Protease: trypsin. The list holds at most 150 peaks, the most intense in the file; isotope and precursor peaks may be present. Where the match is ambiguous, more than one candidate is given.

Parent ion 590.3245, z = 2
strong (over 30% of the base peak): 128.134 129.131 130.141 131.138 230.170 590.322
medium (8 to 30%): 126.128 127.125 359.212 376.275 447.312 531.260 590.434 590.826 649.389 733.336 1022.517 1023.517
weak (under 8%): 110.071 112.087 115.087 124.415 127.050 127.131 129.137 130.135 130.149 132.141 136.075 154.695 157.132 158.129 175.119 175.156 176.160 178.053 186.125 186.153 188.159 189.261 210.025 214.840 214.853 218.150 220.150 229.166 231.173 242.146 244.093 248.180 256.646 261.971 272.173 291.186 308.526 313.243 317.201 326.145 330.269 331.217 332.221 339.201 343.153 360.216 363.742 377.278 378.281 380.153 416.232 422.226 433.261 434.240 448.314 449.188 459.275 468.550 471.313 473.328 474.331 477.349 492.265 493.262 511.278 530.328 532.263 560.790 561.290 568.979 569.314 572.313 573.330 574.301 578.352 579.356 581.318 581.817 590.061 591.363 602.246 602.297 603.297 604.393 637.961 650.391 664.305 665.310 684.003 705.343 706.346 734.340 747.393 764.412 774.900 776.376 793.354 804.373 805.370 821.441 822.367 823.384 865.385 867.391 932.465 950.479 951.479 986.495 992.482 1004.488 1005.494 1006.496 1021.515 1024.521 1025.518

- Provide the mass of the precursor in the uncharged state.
  Take the m/z, subtract 1.00728, multiply what remains by 2, and you get 1178.634 Da.

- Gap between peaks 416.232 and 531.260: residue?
  The match is aspartate (D): gap 115.028, residue mass 115.027.

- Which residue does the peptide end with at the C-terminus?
  Lysine, written K.

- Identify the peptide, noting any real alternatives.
  [TMT6plex]-EGDAMAK[TMT6plex] 99%

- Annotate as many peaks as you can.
  376.275 = y(1), 447.312 = y(2), 578.352 = y(3), 649.389 = y(4), 764.412 = y(5), 821.441 = y(6), 359.212 = b(1), 416.232 = b(2), 531.260 = b(3), 602.297 = b(4), 733.336 = b(5), 804.373 = b(6), 747.393 = y(5)-NH3, 331.217 = a(1), 574.301 = a(4), 705.343 = a(5), 776.376 = a(6), 581.318 = precursor-H2O++, 590.322 = precursor++, 244.093 = GDA internal, 230.170 = whole tag, 126.128 = reporter ion, 127.125 = reporter ion, 127.131 = reporter ion, 128.134 = reporter ion, 129.131 = reporter ion, 129.137 = reporter ion, 130.135 = reporter ion, 130.141 = reporter ion, 131.138 = reporter ion, 132.141 = reporter ion 13C, 231.173 = whole tag 13C, 332.221 = a(1) 13C, 360.216 = b(1) 13C, 377.278 = y(1) 13C, 378.281 = y(1) 13C2, 448.314 = y(2) 13C, 532.263 = b(3) 13C, 579.356 = y(3) 13C, 581.817 = precursor-H2O++ 13C, 590.826 = precursor++ 13C, 603.297 = b(4) 13C, 650.391 = y(4) 13C, 706.346 = a(5) 13C, 734.340 = b(5) 13C, 805.370 = b(6) 13C

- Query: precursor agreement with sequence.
  Since the calculated m/z is 590.3258, the error works out to -2.3 ppm.

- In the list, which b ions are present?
  b1, b2, b3, b4, b5 and b6.

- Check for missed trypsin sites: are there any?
  None were missed.